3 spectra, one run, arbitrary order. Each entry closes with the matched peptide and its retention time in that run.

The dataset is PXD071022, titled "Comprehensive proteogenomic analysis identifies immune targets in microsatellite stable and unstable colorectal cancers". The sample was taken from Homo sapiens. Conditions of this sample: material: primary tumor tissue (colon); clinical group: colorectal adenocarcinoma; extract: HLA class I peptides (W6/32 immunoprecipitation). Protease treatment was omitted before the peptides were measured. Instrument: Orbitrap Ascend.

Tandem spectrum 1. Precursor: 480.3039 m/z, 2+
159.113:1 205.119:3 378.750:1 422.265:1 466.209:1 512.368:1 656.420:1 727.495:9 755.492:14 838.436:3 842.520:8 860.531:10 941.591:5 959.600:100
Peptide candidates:
1) RVKKSGVSV - almost certain, 99%
Fragment annotation:
- 205.119: y2
- 512.368: b4
- 656.420: b6
- 727.495: a7
- 755.492: b7
- 842.520: b8
- 959.600: parent
Retention time: 11.9 min

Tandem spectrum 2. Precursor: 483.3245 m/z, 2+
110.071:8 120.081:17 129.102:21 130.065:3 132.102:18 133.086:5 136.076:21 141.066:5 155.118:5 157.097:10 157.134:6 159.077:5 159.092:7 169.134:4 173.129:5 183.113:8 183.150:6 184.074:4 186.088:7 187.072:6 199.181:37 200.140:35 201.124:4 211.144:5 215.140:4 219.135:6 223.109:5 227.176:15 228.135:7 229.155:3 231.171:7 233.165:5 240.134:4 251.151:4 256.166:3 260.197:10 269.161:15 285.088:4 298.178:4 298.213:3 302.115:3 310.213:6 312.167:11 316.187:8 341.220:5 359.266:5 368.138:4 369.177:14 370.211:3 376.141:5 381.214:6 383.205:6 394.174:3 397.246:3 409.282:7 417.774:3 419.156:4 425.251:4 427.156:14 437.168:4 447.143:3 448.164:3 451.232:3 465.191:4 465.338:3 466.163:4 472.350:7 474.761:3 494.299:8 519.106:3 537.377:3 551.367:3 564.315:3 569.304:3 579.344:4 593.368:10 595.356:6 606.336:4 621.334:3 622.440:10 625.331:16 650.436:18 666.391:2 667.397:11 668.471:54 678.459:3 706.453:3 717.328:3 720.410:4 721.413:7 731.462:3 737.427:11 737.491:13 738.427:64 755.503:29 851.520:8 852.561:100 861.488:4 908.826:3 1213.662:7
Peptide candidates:
1) IPSPVLVKL - almost certain, 99%
Fragment annotation:
- 132.102: y1
- 183.150: a2
- 211.144: b2
- 260.197: y2
- 298.178: b3
- 310.213: int(PVL)
- 359.266: y3
- 381.214: int(PSPV)
- 397.246: int(SPVL)
- 409.282: int(PVLV)
- 417.774: b8^2+
- 472.350: y4
- 494.299: b5
- 537.377: int(PVLVK)
- 593.368: int(PSPVLV)
- 668.471: y6
- 678.459: a7
- 706.453: b7
- 737.491: y7-H2O
- 755.503: y7
- 852.561: y8
Retention time: 88.8 min

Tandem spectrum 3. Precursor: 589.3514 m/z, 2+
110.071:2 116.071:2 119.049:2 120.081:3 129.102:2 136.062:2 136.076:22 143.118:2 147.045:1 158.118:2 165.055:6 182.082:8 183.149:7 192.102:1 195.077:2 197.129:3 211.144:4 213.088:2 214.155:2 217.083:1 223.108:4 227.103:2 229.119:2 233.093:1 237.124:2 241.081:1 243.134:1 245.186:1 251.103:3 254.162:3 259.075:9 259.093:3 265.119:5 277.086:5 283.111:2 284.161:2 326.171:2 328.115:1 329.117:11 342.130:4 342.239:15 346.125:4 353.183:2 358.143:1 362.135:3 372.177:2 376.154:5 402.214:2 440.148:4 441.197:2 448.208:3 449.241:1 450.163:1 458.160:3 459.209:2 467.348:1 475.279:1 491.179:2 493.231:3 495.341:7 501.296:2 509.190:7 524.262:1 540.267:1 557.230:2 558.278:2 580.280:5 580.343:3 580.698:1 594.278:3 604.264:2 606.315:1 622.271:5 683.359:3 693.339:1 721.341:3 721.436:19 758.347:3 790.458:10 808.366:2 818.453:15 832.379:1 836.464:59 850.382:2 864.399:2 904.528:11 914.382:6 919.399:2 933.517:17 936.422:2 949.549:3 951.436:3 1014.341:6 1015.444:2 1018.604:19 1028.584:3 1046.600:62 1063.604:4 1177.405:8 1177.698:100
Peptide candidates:
1) RPKLPEDPLL - almost certain, 99%
Fragment annotation:
- 245.186: y2
- 254.162: b2
- 326.171: int(DPL)
- 342.130: int(PED)
- 342.239: y3
- 467.348: a4
- 495.341: b4
- 580.343: parent-H2O^2+
- 683.359: y6
- 721.436: b6
- 818.453: b7-H2O
- 836.464: b7
- 933.517: b8
- 1018.604: a9
- 1028.584: b9-H2O
- 1046.600: b9
- 1177.698: parent
Likely interfering peptide: YSEEIVEM[Oxidation]Y, 2+, precursor 589.75. Ions: y1 182.082, b2 251.103, y2 329.117, y3 458.160, b4 509.190, y4 557.230, b5 622.271, b6 721.341, b7 850.382
Retention time: 70.7 min